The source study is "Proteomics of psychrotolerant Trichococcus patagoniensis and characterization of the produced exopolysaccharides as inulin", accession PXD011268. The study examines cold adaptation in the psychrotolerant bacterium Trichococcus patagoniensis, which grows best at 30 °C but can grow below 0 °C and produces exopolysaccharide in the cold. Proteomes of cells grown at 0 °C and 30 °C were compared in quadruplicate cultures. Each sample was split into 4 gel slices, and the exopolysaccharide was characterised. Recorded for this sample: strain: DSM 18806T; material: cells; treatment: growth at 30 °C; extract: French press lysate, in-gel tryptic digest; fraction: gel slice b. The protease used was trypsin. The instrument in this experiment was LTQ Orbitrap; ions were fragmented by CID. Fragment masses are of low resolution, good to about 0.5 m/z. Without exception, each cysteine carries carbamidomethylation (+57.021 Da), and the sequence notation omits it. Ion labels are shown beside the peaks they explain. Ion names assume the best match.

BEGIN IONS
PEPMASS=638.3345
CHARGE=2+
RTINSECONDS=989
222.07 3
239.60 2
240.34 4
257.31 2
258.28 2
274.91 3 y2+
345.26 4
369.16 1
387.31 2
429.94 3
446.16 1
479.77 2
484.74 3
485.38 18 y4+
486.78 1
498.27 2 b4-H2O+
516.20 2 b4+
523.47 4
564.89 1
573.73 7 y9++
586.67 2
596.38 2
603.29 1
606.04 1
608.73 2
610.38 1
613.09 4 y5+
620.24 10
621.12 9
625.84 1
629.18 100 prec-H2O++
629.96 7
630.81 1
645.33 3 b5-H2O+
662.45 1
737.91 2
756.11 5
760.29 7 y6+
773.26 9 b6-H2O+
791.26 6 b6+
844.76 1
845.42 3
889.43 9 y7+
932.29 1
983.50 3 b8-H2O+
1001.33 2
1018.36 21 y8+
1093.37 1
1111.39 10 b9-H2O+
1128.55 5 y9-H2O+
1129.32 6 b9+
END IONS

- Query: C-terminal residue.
  Lysine, K.

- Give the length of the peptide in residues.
  The peptide has 10 residues.

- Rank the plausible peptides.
  EKEEFQPIQK (99%)

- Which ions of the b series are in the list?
  b4, b6 and b9.